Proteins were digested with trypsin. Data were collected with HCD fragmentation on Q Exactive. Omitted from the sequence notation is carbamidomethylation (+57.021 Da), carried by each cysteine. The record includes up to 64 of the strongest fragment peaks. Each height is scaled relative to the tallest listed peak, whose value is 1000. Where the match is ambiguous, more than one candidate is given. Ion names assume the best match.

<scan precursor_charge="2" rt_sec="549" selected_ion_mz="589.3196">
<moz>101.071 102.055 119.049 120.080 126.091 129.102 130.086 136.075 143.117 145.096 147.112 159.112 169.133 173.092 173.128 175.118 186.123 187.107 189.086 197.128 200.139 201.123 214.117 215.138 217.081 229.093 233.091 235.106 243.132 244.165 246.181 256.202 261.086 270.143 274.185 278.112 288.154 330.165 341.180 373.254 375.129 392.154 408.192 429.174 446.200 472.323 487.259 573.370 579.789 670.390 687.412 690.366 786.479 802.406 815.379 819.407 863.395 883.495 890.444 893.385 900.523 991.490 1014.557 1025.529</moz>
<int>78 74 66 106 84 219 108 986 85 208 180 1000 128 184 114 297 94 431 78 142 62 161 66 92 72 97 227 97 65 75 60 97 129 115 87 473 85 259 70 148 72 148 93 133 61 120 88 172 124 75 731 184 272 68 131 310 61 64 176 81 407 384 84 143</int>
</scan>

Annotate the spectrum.
175.118 is y1; 274.185 is y2; 373.254 is y3; 472.323 is y4; 573.370 is y5; 687.412 is y6; 786.479 is y7; 900.523 is y8; 1014.557 is y9; 278.112 is b2; 392.154 is b3; 670.390 is y6-NH3; 883.495 is y8-NH3; 261.086 is b2-NH3; 375.129 is b3-NH3; 136.075 is imm. Y

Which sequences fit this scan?
YNNVNTVVVR - confident

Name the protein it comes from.
Isocitrate dehydrogenase [NAD] regulatory subunit A, mitochondrial (idhA, Q55BI2, Dictyostelium discoideum), residues 123 to 132.

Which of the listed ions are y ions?
y1, y2, y3, y4, y5, y6, y7, y8 and y9.

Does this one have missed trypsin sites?
Missed sites: 0.